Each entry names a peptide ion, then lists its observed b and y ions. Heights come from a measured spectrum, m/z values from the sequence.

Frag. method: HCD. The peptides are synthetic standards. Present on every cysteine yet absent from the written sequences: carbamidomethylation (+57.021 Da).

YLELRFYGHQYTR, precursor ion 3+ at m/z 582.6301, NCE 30
175.119 | 4 [y1]
276.167 | 3 [y2]
277.155 | 9 [b2]
352.677 | 8 [y5²⁺]
381.188 | 2 [y6²⁺]
406.197 | 2 [b3]
439.230 | 11 [y3]
567.289 | 21 [y4]
590.301 | 4 [b9²⁺]
614.305 | 5 [y9²⁺]
654.330 | 4 [b10²⁺]
670.847 | 28 [y10²⁺]
704.347 | 3 [y5]
735.368 | 100 [y11²⁺]
735.862 | 72 [b11²⁺]
761.369 | 6 [y6]
791.910 | 54 [y12²⁺]
822.451 | 2 [b6]
924.432 | 2 [y7]
985.514 | 2 [b7]
1042.536 | 12 [b8]

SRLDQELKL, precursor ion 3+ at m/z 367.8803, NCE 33
132.102 | 16 [y1]
244.140 | 75 [b2]
260.197 | 66 [y2]
357.224 | 33 [b3]
373.281 | 21 [y3]
472.251 | 100 [b4]
502.324 | 7 [y4]
600.310 | 23 [b5]
729.353 | 8 [b6]

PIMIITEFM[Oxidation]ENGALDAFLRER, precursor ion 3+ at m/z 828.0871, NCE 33
175.119 | 20 [y1]
211.144 | 100 [b2]
304.162 | 3 [y2]
342.185 | 80 [b3]
396.230 | 10 [y6²⁺]
455.269 | 38 [b4]
568.353 | 6 [b5]
574.315 | 26 [y10²⁺]
631.336 | 10 [y11²⁺]
695.857 | 3 [y12²⁺]
769.375 | 2 [y13²⁺]
791.452 | 39 [y6]
842.909 | 11 [y14²⁺]
906.479 | 2 [y7]
907.431 | 11 [y15²⁺]
957.954 | 38 [y16²⁺]
1014.496 | 42 [y17²⁺]
1071.038 | 17 [y18²⁺]
1136.559 | 29 [y19²⁺]
1147.622 | 8 [y10]
1193.101 | 5 [y20²⁺]

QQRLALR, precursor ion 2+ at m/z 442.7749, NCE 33
175.119 | 100 [y1]
288.203 | 18 [y2]
359.240 | 30 [y3]
378.746 | 6 [y6²⁺]
472.324 | 31 [y4]
597.347 | 15 [b5]
710.431 | 26 [b6]

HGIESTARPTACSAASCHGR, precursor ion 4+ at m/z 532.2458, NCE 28
175.119 | 5 [y1]
185.103 | 3 [y3²⁺]
195.088 | 19 [b2]
232.140 | 14 [y2]
265.119 | 4 [y4²⁺]
308.172 | 5 [b3]
308.635 | 31 [y5²⁺]
344.153 | 32 [y6²⁺]
369.199 | 31 [y3]
379.672 | 16 [y7²⁺]
393.166 | 3 [y11³⁺]
423.188 | 10 [y8²⁺]
426.720 | 5 [b8²⁺]
437.214 | 4 [b4]
480.561 | 3 [b14³⁺]
504.240 | 14 [b15³⁺]
525.770 | 13 [b10²⁺]
529.230 | 36 [y4]
533.251 | 4 [b16³⁺]
561.289 | 77 [b11²⁺]
563.923 | 4 [y16³⁺]
606.937 | 12 [y17³⁺]
616.262 | 100 [y5]
637.772 | 11 [y12²⁺]
641.304 | 41 [b12²⁺]
644.632 | 14 [y18³⁺]
663.639 | 31 [y19³⁺]
684.820 | 76 [b13²⁺]
687.299 | 88 [y6]
720.338 | 73 [b14²⁺]
755.857 | 39 [b15²⁺]
758.336 | 25 [y7]
799.373 | 4 [b16²⁺]
845.368 | 33 [y8]
879.388 | 4 [b17²⁺]
909.902 | 20 [y17²⁺]

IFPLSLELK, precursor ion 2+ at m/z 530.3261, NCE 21
260.197 | 2 [y2]
261.160 | 32 [b2]
400.250 | 100 [y7²⁺]
473.784 | 7 [y8²⁺]
589.356 | 3 [y5]
702.440 | 2 [y6]
799.492 | 81 [y7]
946.561 | 2 [y8]